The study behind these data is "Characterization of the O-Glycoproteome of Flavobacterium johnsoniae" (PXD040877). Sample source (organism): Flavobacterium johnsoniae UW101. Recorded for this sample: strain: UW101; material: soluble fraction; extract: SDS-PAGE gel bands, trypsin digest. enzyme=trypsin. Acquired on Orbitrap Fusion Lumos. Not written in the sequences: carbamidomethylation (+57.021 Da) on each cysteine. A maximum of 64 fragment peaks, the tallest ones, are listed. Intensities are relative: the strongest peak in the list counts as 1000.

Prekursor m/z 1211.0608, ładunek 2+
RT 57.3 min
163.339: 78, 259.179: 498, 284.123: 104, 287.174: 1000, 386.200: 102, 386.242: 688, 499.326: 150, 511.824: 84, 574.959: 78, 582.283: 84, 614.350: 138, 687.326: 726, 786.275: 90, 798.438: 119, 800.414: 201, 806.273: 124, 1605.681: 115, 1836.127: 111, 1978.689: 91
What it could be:
#1 (+26.02)-IFVIDTTPFSDDEDLPADEQK: 0.40
#2 something unlisted: 0.60
Explained peaks:
687.326	y6
800.414	y7
1605.681	y14
287.174	b2
386.242	b3
499.326	b4
614.350	b5
386.200	y3-H2O
798.438	b7-H2O
259.179	a2
284.123	PAD internal